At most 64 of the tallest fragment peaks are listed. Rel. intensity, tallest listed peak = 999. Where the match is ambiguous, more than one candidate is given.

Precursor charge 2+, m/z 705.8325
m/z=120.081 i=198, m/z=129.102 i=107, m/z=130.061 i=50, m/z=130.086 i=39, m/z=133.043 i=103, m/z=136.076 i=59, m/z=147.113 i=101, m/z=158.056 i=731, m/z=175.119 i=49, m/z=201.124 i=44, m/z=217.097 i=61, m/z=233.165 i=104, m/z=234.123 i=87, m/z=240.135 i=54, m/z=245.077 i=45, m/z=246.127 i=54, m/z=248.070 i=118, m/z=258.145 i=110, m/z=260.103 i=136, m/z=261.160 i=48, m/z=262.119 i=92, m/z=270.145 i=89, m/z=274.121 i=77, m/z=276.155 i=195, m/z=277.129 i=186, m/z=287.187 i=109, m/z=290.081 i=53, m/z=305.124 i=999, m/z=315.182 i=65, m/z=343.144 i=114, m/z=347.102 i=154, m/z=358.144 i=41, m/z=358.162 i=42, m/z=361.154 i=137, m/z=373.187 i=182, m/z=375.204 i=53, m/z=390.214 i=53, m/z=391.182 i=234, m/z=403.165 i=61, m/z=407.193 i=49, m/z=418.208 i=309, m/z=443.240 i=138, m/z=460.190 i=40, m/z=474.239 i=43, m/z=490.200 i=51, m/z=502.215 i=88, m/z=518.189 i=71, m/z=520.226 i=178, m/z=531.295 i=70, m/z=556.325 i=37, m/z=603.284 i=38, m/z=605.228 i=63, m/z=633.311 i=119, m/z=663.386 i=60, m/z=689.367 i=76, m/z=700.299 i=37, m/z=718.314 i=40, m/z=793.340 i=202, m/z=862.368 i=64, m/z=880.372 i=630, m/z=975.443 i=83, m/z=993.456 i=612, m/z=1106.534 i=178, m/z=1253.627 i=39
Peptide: [+43.0058]-NFILSC[+57.0215]LEDEK [confident]
Mods: carbamylation on the N-terminus and carbamidomethylation on C6; Molecular formula: C60H95N15O22S; Calculated mass: 1409.6497 Da; Matched intensity: 78%; Bonds covered: 10 of 10; Protein: Integrin-linked kinase-associated serine/threonine phosphatase 2C (ILKAP, Q9H0C8); Location: 339-349; Taxon: Homo sapiens; Order taken from the database: none
Matched peaks: 120.081 (imm. F) | 129.102 (y1-H2O) | 130.061 (a1) | 130.086 (y1-NH3) | 133.043 (imm. C(cam)) | 147.113 (y1) | 158.056 (b1) | 201.124 (int. LS) | 233.165 (int. FI-CO) | 245.077 (int. ED) | 246.127 (int. C[+57.0215]L-CO) | 248.070 (int. SC[+57.0215]) | 258.145 (y2-H2O) | 261.160 (int. FI) | 274.121 (int. C[+57.0215]L) | 276.155 (y2) | 277.129 (a2) | 305.124 (b2) | 343.144 (int. LSC[+57.0215]-H2O) | 358.162 (int. LED) | 361.154 (int. LSC[+57.0215]) | 390.214 (a3) | 391.182 (y3) | 403.165 (int. C[+57.0215]LE) | 418.208 (b3) | 474.239 (int. ILSC[+57.0215]) | 490.200 (int. SC[+57.0215]LE) | 502.215 (y4-H2O) | 518.189 (int. C[+57.0215]LED) | 520.226 (y4) | 531.295 (b4) | 633.311 (y5) | 793.340 (y6) | 862.368 (y7-H2O) | 880.372 (y7) | 975.443 (y8-H2O) | 993.456 (y8) | 1106.534 (y9)

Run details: The sample derives from Homo sapiens. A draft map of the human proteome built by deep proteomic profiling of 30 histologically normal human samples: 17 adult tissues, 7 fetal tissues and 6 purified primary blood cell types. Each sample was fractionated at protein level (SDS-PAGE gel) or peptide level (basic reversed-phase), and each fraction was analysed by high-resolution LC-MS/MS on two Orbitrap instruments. Sample details: clinical group: histologically normal; time: adult; material: monocytes; extract: basic reversed-phase peptide fractionation; method: basic reversed-phase fractionation, LTQ Orbitrap Elite; fraction: 11. MS/MS fragmentation: HCD.